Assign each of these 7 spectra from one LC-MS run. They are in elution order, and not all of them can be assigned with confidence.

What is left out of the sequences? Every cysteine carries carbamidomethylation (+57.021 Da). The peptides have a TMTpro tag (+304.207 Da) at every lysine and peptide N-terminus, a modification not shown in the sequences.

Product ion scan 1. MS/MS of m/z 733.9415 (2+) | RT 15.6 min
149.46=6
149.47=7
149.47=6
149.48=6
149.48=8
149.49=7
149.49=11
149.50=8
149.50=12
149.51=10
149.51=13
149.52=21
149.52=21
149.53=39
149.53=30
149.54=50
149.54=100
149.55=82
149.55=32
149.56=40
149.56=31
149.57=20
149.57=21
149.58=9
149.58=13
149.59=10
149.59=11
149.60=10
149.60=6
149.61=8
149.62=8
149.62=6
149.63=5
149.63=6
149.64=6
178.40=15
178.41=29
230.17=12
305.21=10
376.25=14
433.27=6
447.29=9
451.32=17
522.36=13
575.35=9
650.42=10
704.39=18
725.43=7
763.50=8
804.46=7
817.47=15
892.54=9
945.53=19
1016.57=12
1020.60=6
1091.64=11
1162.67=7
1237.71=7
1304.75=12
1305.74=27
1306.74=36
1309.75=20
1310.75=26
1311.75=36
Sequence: AAQELQAK
Match confidence: secure
Explained peaks: 451.32 y1, 522.36 y2, 650.42 y3, 763.50 y4, 892.54 y5, 1020.60 y6, 1091.64 y7, 376.25 b1, 447.29 b2, 575.35 b3, 704.39 b4, 817.47 b5, 945.53 b6, 1016.57 b7, 725.43 precursor-NH3²⁺, 305.21 whole tag

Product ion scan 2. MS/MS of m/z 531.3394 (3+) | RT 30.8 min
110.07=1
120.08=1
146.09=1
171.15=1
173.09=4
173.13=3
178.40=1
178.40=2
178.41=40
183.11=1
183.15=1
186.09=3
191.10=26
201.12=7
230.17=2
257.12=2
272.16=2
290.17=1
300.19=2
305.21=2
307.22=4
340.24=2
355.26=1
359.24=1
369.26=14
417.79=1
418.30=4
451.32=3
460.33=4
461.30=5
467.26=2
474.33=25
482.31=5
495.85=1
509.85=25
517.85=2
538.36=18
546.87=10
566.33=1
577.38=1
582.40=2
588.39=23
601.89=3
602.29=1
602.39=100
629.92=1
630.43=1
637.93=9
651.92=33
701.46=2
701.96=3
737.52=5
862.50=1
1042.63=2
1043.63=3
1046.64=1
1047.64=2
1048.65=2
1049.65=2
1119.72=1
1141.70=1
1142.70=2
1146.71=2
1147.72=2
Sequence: KPIAGQVVTA
Match confidence: secure
Explained peaks: 191.10 y2, 290.17 y3, 737.52 b1, 369.26 b1²⁺, 417.79 b2²⁺, 474.33 b3²⁺, 509.85 b4²⁺, 538.36 b5²⁺, 602.39 b6²⁺, 651.92 b7²⁺, 701.46 b8²⁺, 173.09 y2-H2O, 272.16 y3-H2O, 173.13 VT-CO internal, 183.11 VT-H2O internal, 186.09 GQ internal, 201.12 VT internal, 257.12 AGQ internal, 300.19 VVT internal, 467.26 PIAGQ internal, 566.33 PIAGQV internal, 305.21 whole tag, 701.96 b8²⁺ 13C

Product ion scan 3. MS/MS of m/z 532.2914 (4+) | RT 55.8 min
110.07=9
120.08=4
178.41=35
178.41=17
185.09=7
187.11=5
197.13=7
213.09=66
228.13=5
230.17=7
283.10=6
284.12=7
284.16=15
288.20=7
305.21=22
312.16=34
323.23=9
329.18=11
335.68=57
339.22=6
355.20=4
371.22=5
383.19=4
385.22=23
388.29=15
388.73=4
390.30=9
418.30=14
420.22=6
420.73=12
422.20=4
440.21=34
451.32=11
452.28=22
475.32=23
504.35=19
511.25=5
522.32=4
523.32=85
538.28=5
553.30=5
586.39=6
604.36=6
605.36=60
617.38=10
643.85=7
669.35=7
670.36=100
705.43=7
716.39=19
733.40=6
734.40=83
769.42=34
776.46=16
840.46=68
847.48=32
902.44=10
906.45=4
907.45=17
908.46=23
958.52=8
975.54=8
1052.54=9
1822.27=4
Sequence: FAM[Oxidation]VAPDVQIED[Dehydrated]GK
Match confidence: probable
Explained peaks: 451.32 y1, 605.36 y3, 734.40 y4, 847.48 y5, 975.54 y6, 643.85 y9²⁺, 452.28 b1, 523.32 b2, 670.36 b3, 769.42 b4, 840.46 b5, 1052.54 b7, 716.39 y4-H2O, 958.52 y6-NH3, 705.43 b4-CH4SO, 776.46 b5-CH4SO, 185.09 PD-CO internal, 213.09 PD internal, 228.13 VQ internal, 284.12 APD internal, 312.16 PDV internal, 383.19 VAPD internal, 440.21 PDVQ internal, 553.30 PDVQI internal, 120.08 imm. F, 305.21 whole tag

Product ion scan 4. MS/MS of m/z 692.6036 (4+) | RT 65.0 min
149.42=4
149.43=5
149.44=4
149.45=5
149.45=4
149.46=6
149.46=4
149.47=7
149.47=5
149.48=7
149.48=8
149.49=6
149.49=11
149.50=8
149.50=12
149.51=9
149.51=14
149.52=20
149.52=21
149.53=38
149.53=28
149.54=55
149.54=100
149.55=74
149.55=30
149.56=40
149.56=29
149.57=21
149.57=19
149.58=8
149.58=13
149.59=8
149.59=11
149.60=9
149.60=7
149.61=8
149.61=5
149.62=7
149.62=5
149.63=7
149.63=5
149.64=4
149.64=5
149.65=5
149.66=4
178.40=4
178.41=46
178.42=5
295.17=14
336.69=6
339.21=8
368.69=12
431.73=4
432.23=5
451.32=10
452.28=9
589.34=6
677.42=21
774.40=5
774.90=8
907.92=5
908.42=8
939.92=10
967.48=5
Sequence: FHM[Oxidation]VDGNVSGEFTDLVPEK with a sodium ion in place of a proton (+21.982 Da); the site is not settled
Match confidence: outside chance
Explained peaks: 451.32 y1, 677.42 y3, 339.21 y3²⁺, 774.40 y11²⁺, 452.28 b1, 589.34 b2, 295.17 b2²⁺, 368.69 b3²⁺, 939.92 b14²⁺, 774.90 y11²⁺ 13C

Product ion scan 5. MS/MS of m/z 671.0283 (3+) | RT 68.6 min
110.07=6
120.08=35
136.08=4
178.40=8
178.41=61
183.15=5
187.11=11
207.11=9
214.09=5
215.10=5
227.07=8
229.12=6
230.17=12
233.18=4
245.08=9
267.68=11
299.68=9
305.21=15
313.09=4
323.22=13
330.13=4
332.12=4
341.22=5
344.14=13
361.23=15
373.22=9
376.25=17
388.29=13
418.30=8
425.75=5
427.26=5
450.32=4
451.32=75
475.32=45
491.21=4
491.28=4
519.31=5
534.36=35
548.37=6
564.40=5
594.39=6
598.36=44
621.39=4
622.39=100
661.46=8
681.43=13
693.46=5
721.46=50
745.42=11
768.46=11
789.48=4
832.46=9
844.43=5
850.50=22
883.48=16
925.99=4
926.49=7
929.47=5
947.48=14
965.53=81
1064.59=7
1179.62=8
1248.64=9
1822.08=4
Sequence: AVFVEDVDSFM[Oxidation]K
Match confidence: secure
Explained peaks: 451.32 y1, 598.36 y2, 299.68 y2²⁺, 745.42 y3, 373.22 y3²⁺, 832.46 y4, 947.48 y5, 376.25 b1, 475.32 b2, 622.39 b3, 721.46 b4, 850.50 b5, 965.53 b6, 1064.59 b7, 1179.62 b8, 534.36 y2-CH4SO, 267.68 y2-CH4SO²⁺, 681.43 y3-CH4SO, 341.22 y3-CH4SO²⁺, 768.46 y4-CH4SO, 883.48 y5-CH4SO, 929.47 y5-H2O, 1248.64 b9-H2O, 594.39 a3, 693.46 a4, 187.11 DV-CO internal, 215.10 DV internal, 227.07 ED-H2O internal, 229.12 VE internal, 245.08 ED internal, 330.13 DVD internal, 344.14 VED internal, 491.21 FVED internal, 120.08 imm. F, 305.21 whole tag

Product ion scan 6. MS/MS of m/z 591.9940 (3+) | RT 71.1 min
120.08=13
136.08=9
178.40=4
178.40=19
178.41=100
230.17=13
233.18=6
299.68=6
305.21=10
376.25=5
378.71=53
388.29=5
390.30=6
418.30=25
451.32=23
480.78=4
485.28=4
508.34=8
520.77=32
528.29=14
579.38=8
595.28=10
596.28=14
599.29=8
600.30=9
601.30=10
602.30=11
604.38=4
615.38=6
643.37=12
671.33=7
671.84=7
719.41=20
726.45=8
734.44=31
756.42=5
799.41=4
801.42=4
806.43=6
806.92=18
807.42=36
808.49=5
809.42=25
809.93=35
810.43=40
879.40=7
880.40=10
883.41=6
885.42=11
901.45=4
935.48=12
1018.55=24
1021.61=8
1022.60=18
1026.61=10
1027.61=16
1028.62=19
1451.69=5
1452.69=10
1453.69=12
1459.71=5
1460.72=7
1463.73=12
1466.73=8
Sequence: IWDLADPEGK + a sodium ion in place of a proton (+21.982 Da) (site open)
Match confidence: probable
Explained peaks: 451.32 y1, 508.34 y2, 756.42 y4, 378.71 y4²⁺, 528.29 y7²⁺, 418.30 b1, 604.38 b2, 719.41 b3, 1018.55 b6, 390.30 a1, 305.21 whole tag

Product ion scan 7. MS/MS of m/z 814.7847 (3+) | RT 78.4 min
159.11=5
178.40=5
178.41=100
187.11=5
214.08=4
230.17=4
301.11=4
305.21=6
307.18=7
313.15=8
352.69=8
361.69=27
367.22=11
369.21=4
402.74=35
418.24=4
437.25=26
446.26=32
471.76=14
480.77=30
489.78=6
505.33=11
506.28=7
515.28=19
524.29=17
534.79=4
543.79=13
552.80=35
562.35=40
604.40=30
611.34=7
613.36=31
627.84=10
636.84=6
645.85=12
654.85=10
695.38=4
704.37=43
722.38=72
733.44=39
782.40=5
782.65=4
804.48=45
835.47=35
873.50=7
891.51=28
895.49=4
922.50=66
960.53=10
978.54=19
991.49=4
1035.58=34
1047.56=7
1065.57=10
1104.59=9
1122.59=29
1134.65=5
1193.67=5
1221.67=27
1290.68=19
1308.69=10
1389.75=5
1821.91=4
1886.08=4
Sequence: SLVEASSSGVSVLSLCE[Dehydrated]K
Match confidence: probable
Explained peaks: 562.35 y2, 722.38 y3, 361.69 y3²⁺, 835.47 y4, 418.24 y4²⁺, 922.50 y5, 1035.58 y6, 1134.65 y7, 505.33 b2, 604.40 b3, 733.44 b4, 804.48 b5, 891.51 b6, 978.54 b7, 1065.57 b8, 1122.59 b9, 1221.67 b10, 1308.69 b11, 704.37 y3-H2O, 352.69 y3-H2O²⁺, 1821.91 y15-NH3, 873.50 b6-H2O, 960.53 b7-H2O, 1047.56 b8-H2O, 1104.59 b9-H2O, 1290.68 b11-H2O, 1389.75 b12-H2O, 1193.67 a10, 159.11 VS-CO internal, 187.11 VS internal, 305.21 whole tag

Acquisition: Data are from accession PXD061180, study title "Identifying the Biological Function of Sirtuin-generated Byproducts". The analysed material came from Homo sapiens. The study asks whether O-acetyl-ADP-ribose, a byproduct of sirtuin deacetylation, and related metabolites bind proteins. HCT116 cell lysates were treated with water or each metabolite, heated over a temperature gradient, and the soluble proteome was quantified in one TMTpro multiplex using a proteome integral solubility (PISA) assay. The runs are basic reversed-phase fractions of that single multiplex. Proteins were cut into peptides with trypsin. Precursors were fragmented using HCD; instrument: Orbitrap Fusion Lumos.